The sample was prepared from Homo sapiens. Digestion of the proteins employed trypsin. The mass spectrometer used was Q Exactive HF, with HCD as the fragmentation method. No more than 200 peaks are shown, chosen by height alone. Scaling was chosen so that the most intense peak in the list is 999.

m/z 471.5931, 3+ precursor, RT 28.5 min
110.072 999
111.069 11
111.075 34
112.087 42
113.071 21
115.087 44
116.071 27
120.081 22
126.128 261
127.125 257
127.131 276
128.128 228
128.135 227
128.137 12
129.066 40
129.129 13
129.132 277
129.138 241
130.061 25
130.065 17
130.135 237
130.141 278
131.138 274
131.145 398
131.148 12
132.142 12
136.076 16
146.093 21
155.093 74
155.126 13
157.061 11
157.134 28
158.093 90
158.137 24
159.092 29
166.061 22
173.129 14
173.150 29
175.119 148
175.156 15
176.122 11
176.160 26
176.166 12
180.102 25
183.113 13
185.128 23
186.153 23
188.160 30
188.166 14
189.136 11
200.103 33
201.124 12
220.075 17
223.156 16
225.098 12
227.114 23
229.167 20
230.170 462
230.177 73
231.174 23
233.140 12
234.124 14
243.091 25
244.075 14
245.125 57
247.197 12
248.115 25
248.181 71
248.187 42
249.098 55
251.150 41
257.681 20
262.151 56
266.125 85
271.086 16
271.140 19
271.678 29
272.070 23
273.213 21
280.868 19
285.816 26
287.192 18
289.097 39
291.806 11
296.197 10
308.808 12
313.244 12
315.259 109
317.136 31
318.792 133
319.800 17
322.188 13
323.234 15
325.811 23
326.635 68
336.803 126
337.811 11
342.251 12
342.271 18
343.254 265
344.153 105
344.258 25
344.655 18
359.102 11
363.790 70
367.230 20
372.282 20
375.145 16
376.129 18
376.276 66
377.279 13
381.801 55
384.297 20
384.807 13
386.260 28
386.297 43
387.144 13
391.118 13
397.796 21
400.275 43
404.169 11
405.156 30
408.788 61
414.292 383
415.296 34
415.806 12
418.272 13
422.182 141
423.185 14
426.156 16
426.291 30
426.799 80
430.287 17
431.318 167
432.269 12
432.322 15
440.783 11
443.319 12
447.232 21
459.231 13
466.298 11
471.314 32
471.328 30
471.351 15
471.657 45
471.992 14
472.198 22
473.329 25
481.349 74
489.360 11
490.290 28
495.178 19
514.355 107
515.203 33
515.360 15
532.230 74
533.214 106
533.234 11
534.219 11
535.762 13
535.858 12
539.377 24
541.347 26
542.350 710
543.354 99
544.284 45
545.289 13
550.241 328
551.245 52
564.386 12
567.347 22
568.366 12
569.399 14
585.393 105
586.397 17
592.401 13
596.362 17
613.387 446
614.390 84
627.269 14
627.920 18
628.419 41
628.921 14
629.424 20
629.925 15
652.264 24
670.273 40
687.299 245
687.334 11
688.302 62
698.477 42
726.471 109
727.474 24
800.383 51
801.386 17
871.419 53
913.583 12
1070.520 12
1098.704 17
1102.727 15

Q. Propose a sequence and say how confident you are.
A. (tmt)-LAQALHQC(cam)SR, probability 99%

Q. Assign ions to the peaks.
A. 110.072 = imm H, 111.075 = imm H iso1, 112.087 = imm R-NH3, 126.128 = reporter, 127.125 = reporter, 127.131 = reporter, 128.128 = reporter, 128.135 = reporter, 128.137 = reporter, 129.129 = reporter, 129.132 = reporter, 129.138 = reporter, 130.135 = reporter, 130.141 = reporter, 131.138 = reporter, 131.145 = reporter, 131.148 = reporter, 132.142 = reporter iso1, 157.134 = AL-CO internal, 158.093 = y1-NH3, 175.119 = y1, 176.122 = y1 iso1, 185.128 = AL internal, 200.103 = AQ internal, 223.156 = LH-CO internal, 230.170 = cleaved tag, 231.174 = cleaved tag iso1, 245.125 = y2-NH3, 251.150 = LH internal, 262.151 = y2, 266.125 = HQ internal, 271.140 = AQA internal, 289.097 = QC(cam) internal, 315.259 = a1, 322.188 = ALH internal, 343.254 = b1, 344.153 = y5++, 344.258 = b1 iso1, 344.655 = y5++ iso1, 376.129 = QC(cam)S internal, 386.297 = a2, 404.169 = y3-H2O, 405.156 = y3-NH3, 414.292 = b2, 415.296 = b2 iso1, 422.182 = y3, 423.185 = y3 iso1, 426.156 = HQC(cam) internal, 432.269 = b6++, 514.355 = a3, 515.360 = a3 iso1, 532.230 = y4-H2O, 533.214 = y4-NH3, 533.234 = y4-H2O iso1, 534.219 = y4-NH3 iso1, 535.762 = y9++, 542.350 = b3, 543.354 = b3 iso1, 550.241 = y4, 551.245 = y4 iso1, 585.393 = a4, 586.397 = a4 iso1, 596.362 = b4-NH3, 613.387 = b4, 614.390 = b4 iso1, 670.273 = y5-NH3, 687.299 = y5, 688.302 = y5 iso1, 698.477 = a5, 726.471 = b5, 727.474 = b5 iso1, 800.383 = y6, 801.386 = y6 iso1, 871.419 = y7, 1070.520 = y9

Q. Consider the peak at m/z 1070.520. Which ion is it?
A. What appears at m/z 1070.520 is y9, namely the last 9 residues (AQALHQCSR), charge 1+.